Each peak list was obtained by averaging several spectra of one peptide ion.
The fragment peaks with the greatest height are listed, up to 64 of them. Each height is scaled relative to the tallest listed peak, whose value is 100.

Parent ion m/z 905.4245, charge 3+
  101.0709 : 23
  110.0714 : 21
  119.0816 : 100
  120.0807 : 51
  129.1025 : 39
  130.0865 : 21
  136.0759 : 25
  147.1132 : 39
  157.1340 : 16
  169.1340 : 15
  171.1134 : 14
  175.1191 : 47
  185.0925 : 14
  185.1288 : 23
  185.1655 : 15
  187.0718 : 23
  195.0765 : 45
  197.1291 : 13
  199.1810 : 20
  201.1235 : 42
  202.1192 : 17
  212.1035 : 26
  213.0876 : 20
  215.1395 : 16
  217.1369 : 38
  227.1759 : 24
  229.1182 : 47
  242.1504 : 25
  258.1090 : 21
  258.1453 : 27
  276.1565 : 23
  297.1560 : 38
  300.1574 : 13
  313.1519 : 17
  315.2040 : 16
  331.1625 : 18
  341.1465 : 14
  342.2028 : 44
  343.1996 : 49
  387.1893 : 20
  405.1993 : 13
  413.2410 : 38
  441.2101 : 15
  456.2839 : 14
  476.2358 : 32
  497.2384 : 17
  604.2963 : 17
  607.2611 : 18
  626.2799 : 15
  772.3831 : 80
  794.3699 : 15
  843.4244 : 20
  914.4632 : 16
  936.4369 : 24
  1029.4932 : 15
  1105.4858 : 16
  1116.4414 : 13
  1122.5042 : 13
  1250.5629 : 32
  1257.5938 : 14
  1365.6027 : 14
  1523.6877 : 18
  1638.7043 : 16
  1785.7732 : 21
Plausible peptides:
1. TQTGALIMIFDSADGAADAAPAQAEEK plus a sodium ion in place of a proton (+21.982 Da), site not determined (confidence 99%)
Annotated peaks: 772.3831 is y7 | 120.0807 is immonium F | 343.1996 is int TGAL | 147.1132 is y1 | 129.1025 is y1-18 | 297.1560 is int PAQ | 476.2358 is y4 | 1250.5629 is y13 | 258.1453 is y2-18 | 212.1035 is b2-18 | 242.1504 is int GAL | 101.0709 is immonium Q | 276.1565 is y2 | 130.0865 is y1-17 | 1785.7732 is y18 | 843.4244 is y8 | 213.0876 is b2-17 | 387.1893 is y3-18 | 331.1625 is b3 | 1523.6877 is y16 | 202.1192 is a2 | 497.2384 is int PAQAE | 313.1519 is b3-18 | 604.2963 is y5 | 914.4632 is y9 | 1105.4858 is y11-17 | 1638.7043 is y17 | 441.2101 is b5-18 | 626.2799 is int PAQAEE | 1365.6027 is y14 | 1122.5042 is y11 | 405.1993 is y3

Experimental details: organism=Escherichia coli. Peptides were fragmented with HCD.